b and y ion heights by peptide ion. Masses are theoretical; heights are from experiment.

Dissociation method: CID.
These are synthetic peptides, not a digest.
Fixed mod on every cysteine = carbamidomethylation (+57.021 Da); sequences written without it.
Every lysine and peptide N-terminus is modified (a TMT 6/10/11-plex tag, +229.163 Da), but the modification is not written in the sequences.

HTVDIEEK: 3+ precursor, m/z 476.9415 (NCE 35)
234.642,1 <b2(2+)>; 253.163,1 <y2(2+)>; 284.176,5 <b3(2+)>; 317.684,5 <y3(2+)>; 341.690,39 <b4(2+)>; 367.229,2 <b1>; 374.226,9 <y4(2+)>; 376.276,42 <y1>; 398.232,35 <b5(2+)>; 431.740,6 <y5(2+)>;
462.753,100 <b6(2+)>; 468.277,3 <b2>; 505.318,63 <y2>; 527.274,44 <b7(2+)>; 567.345,16 <b3>; 634.361,40 <y3>; 682.372,23 <b4>; 747.445,4 <y4>; 795.456,11 <b5>; 862.472,8 <y5>;
924.499,2 <b6>

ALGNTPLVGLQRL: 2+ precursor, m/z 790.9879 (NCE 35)
288.203,3 <y2>; 301.207,42 <b1>; 399.763,1 <y7(2+)>; 414.291,31 <b2>; 416.262,8 <y3>; 471.313,18 <b3>; 498.814,3 <y9(2+)>; 529.346,5 <y4>; 584.346,2 <y11(2+)>; 585.356,50 <b4>;
586.367,59 <y5>; 640.888,2 <y12(2+)>; 685.436,20 <y6>; 686.403,78 <b5>; 725.441,79 <b12(2+)>; 783.456,8 <b6>; 798.520,3 <y7>; 895.572,96 <y8>; 896.540,100 <b7>; 995.609,52 <b8>;
996.620,55 <y9>; 1052.630,19 <b9>; 1110.663,17 <y10>; 1165.714,17 <b10>; 1167.684,63 <y11>; 1280.769,40 <y12>; 1293.773,7 <b11>

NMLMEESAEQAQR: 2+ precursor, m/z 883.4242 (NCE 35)
303.178,3 <y2>; 344.213,56 <b1>; 374.215,7 <y3>; 459.717,4 <y8(2+)>; 475.254,78 <b2>; 502.273,53 <y4>; 588.338,91 <b3>; 589.759,18 <y10(2+)>; 631.316,13 <y5>; 702.353,24 <y6>;
719.378,68 <b4>; 789.385,91 <y7>; 848.421,80 <b5>; 918.428,69 <y8>; 977.463,79 <b6>; 1047.470,68 <y9>; 1064.495,30 <b7>; 1135.532,22 <b8>; 1178.511,100 <y10>; 1264.575,57 <b9>;
1291.595,63 <y11>; 1392.634,21 <b10>; 1422.635,35 <y12>; 1463.671,15 <b11>; 1591.729,20 <b12>

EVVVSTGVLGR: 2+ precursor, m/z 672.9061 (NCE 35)
232.140,2 <y2>; 345.224,10 <y3>; 359.213,66 <b1>; 444.293,4 <y4>; 458.281,68 <b2>; 501.314,10 <y5>; 557.350,77 <b3>; 602.362,14 <y6>; 656.418,50 <b4>; 689.394,48 <y7>;
743.450,15 <b5>; 788.462,78 <y8>; 844.498,7 <b6>; 887.531,90 <y9>; 901.519,40 <b7>; 986.599,100 <y10>; 1000.588,50 <b8>; 1113.672,16 <b9>; 1170.693,18 <b10>

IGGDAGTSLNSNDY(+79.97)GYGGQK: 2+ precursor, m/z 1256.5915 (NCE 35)
376.276,9 <y1>; 400.276,4 <b2>; 457.297,4 <b3>; 504.334,6 <y2>; 561.356,6 <y3>; 572.324,100 <b4>; 618.377,22 <y4>; 643.361,16 <b5>; 699.300,1 <y10(2+)>; 700.383,6 <b6>;
781.441,6 <y5>; 801.430,19 <b7>; 838.462,23 <y6>; 888.462,13 <b8>; 935.414,2 <y15(2+)>; 1001.547,37 <b9>; 1056.957,2 <y18(2+)>; 1081.492,80 <y7>; 1085.468,5 <y19(2+)>; 1115.589,29 <b10>;
1196.519,16 <y8>; 1202.621,21 <b11>; 1310.562,9 <y9>; 1316.664,13 <b12>; 1397.594,22 <y10>; 1431.691,69 <b13>; 1511.636,21 <y11>; 1624.721,13 <y12>; 1674.721,8 <b14>; 1711.753,12 <y13>;
1731.742,5 <b15>; 1812.800,4 <y14>; 1869.822,10 <y15>; 1894.806,6 <b16>; 1940.859,46 <y16>; 1951.827,4 <b17>

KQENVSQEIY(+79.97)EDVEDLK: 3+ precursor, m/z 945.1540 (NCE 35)
294.218,3 <b1(2+)>; 358.247,3 <b2(2+)>; 376.276,62 <y1>; 422.768,19 <b3(2+)>; 474.266,5 <y6(2+)>; 479.790,17 <b4(2+)>; 489.360,73 <y2>; 529.324,13 <b5(2+)>; 572.840,30 <b6(2+)>; 587.428,16 <b1>;
604.387,22 <y3>; 636.869,15 <b7(2+)>; 660.302,11 <y8(2+)>; 701.391,100 <b8(2+)>; 715.487,29 <b2>; 716.844,5 <y9(2+)>; 733.429,51 <y4>; 757.933,50 <b9(2+)>; 781.365,7 <y10(2+)>; 832.498,54 <y5>;
844.529,14 <b3>; 845.395,10 <y11(2+)>; 879.447,32 <b10(2+)>; 888.911,25 <y12(2+)>; 938.445,1 <y13(2+)>; 947.525,2 <y6>; 958.572,9 <b4>; 995.466,2 <y14(2+)>; 1001.482,84 <b12(2+)>; 1051.016,20 <b13(2+)>;
1057.641,19 <b5>; 1059.988,11 <y15(2+)>; 1076.567,32 <y7>; 1115.538,21 <b14(2+)>; 1124.017,10 <y16(2+)>; 1144.673,17 <b6>; 1173.051,45 <b15(2+)>; 1229.593,16 <b16(2+)>; 1272.731,11 <b7>; 1319.597,27 <y8>;
1401.774,15 <b8>; 1432.681,11 <y9>; 1514.858,14 <b9>; 1561.724,2 <y10>; 1776.814,2 <y12>; 1875.883,1 <y13>

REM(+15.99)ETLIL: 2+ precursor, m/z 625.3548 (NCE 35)
245.186,4 <y2>; 386.271,2 <b1>; 396.200,7 <b4(2+)>; 446.723,6 <b5(2+)>; 503.265,43 <b6(2+)>; 515.314,5 <b2>; 559.807,100 <b7(2+)>; 791.392,2 <b4>; 892.440,2 <b5>; 1005.524,14 <b6>;
1118.608,2 <b7>

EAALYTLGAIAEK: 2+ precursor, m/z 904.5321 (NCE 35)
359.213,23 <b1>; 376.276,34 <y1>; 430.250,32 <b2>; 501.287,65 <b3>; 505.318,24 <y2>; 576.355,57 <y3>; 614.371,64 <b4>; 689.440,30 <y4>; 760.477,27 <y5>; 777.434,60 <b5>;
817.498,100 <y6>; 878.482,39 <b6>; 930.582,49 <y7>; 991.566,25 <b7>; 1031.630,59 <y8>; 1048.588,28 <b8>; 1119.625,42 <b9>; 1194.693,63 <y9>; 1232.709,28 <b10>; 1303.746,10 <b11>;
1307.777,32 <y10>; 1378.814,11 <y11>; 1432.788,14 <b12>; 1449.851,19 <y12>

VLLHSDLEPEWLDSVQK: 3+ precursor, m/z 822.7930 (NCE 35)
329.239,2 <b1>; 346.736,3 <b4(2+)>; 376.276,22 <y1>; 390.252,3 <b5(2+)>; 442.323,3 <b2>; 447.766,30 <b6(2+)>; 504.334,96 <y2>; 552.816,2 <y7(2+)>; 555.407,13 <b3>; 568.829,100 <b8(2+)>;
603.403,20 <y3>; 617.337,8 <y8(2+)>; 665.864,85 <y9(2+)>; 681.877,56 <b10(2+)>; 690.435,34 <y4>; 692.466,10 <b4>; 730.385,3 <y10(2+)>; 774.917,65 <b11(2+)>; 779.498,3 <b5>; 786.927,2 <y11(2+)>;
805.462,55 <y5>; 831.459,23 <b12(2+)>; 887.957,2 <y13(2+)>; 888.972,41 <b13(2+)>; 894.525,6 <b6>; 918.546,33 <y6>; 932.488,18 <b14(2+)>; 956.486,2 <y14(2+)>; 982.022,30 <b15(2+)>; 1007.609,8 <b7>;
1046.052,22 <b16(2+)>; 1104.625,15 <y7>; 1136.651,86 <b8>; 1233.704,3 <b9>; 1330.720,35 <y9>; 1362.747,3 <b10>; 1459.763,2 <y10>

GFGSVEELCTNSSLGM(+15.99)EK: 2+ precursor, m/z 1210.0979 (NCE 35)
376.276,22 <y1>; 434.260,9 <b2>; 491.282,7 <b3>; 505.318,11 <y2>; 578.314,31 <b4>; 652.354,4 <y3>; 677.382,29 <b5>; 709.375,22 <y4>; 806.425,69 <b6>; 807.389,7 <y12(2+)>;
822.459,13 <y5>; 909.491,13 <y6>; 935.467,100 <b7>; 964.961,2 <y15(2+)>; 996.523,27 <y7>; 1048.551,80 <b8>; 1067.006,4 <y17(2+)>; 1110.566,29 <y8>; 1309.630,27 <b10>; 1371.645,31 <y10>;
1423.672,49 <b11>; 1484.729,33 <y11>; 1510.704,20 <b12>; 1597.737,27 <b13>; 1613.771,42 <y12>; 1710.821,42 <b14>; 1742.814,16 <y13>; 1767.842,18 <b15>; 1841.882,7 <y14>; 1914.877,16 <b16>;
1928.914,4 <y15>; 1985.936,4 <y16>

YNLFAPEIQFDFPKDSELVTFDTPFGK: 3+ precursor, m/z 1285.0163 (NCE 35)
376.276,9 <y1>; 433.297,6 <y2>; 507.276,6 <b2>; 520.784,3 <y7(2+)>; 571.308,6 <y8(2+)>; 620.361,9 <b3>; 677.418,16 <y4>; 741.906,6 <y11(2+)>; 767.429,28 <b4>; 778.466,31 <y5>;
838.466,38 <b5>; 893.493,9 <y6>; 935.519,9 <b6>; 1021.564,9 <y14(2+)>; 1040.561,12 <y7>; 1064.561,31 <b7>; 1070.091,16 <y15(2+)>; 1085.093,22 <b14(2+)>; 1141.609,19 <y8>; 1142.606,41 <b15(2+)>;
1143.625,100 <y16(2+)>; 1177.646,38 <b8>; 1186.122,12 <b16(2+)>; 1201.138,9 <y17(2+)>; 1240.677,75 <y9>; 1250.644,38 <b17(2+)>; 1305.704,6 <b9>; 1307.186,22 <b18(2+)>; 1338.702,19 <y19(2+)>; 1353.762,16 <y10>;
1356.720,34 <b19(2+)>; 1395.244,19 <y20(2+)>; 1407.244,9 <b20(2+)>; 1452.772,28 <b10>; 1459.765,6 <y21(2+)>; 1482.804,6 <y11>; 1508.291,59 <y22(2+)>; 1538.291,69 <b22(2+)>; 1543.810,28 <y23(2+)>; 1567.799,44 <b11>;
1569.836,28 <y12>; 1588.815,22 <b23(2+)>; 1617.344,16 <y24(2+)>; 1637.342,9 <b24(2+)>; 1673.886,6 <y25(2+)>; 1684.863,12 <y13>; 1710.876,6 <b25(2+)>; 1714.868,9 <b12>; 1730.908,6 <y26(2+)>; 1739.387,12 <b26(2+)>;
1811.921,12 <b13>

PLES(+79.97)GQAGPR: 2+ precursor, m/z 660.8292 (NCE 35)
272.172,16 <y2>; 293.159,2 <y6(2+)>; 327.223,2 <b1>; 329.193,22 <y3>; 376.658,16 <y7(2+)>; 400.230,38 <y4>; 440.307,14 <b2>; 441.179,4 <y8(2+)>; 528.289,16 <y5>; 569.350,32 <b3>;
585.310,100 <y6>; 736.348,4 <b4>; 752.309,16 <y7>; 793.369,4 <b5>; 881.351,4 <y8>; 921.428,32 <b6>; 992.465,35 <b7>; 994.435,7 <y9>; 1049.487,13 <b8>; 1146.539,19 <b9>

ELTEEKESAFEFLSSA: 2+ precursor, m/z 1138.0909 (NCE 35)
359.213,4 <b1>; 472.297,3 <b2>; 573.345,2 <b3>; 653.314,2 <y6>; 702.387,10 <b4>; 738.403,16 <b9(2+)>; 811.938,18 <b10(2+)>; 831.430,7 <b5>; 876.459,71 <b11(2+)>; 949.993,100 <b12(2+)>;
958.452,1 <y9>; 1006.535,72 <b13(2+)>; 1050.051,50 <b14(2+)>; 1087.494,3 <y10>; 1093.567,11 <b15(2+)>; 1188.688,6 <b6>; 1317.730,7 <b7>; 1404.762,4 <b8>; 1444.752,5 <y11>; 1475.799,8 <b9>;
1573.795,4 <y12>; 1622.868,5 <b10>; 1702.837,1 <y13>; 1751.910,7 <b11>; 1803.885,3 <y14>; 1916.969,1 <y15>

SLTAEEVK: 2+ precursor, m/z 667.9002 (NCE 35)
317.202,42 <b1>; 376.276,84 <y1>; 402.737,17 <y5(2+)>; 430.286,41 <b2>; 475.344,84 <y2>; 509.803,1 <y7(2+)>; 531.334,50 <b3>; 602.371,56 <b4>; 604.387,75 <y3>; 731.414,72 <b5>;
733.429,64 <y4>; 804.466,62 <y5>; 860.456,100 <b6>; 905.514,85 <y6>; 959.525,72 <b7>; 1018.598,47 <y7>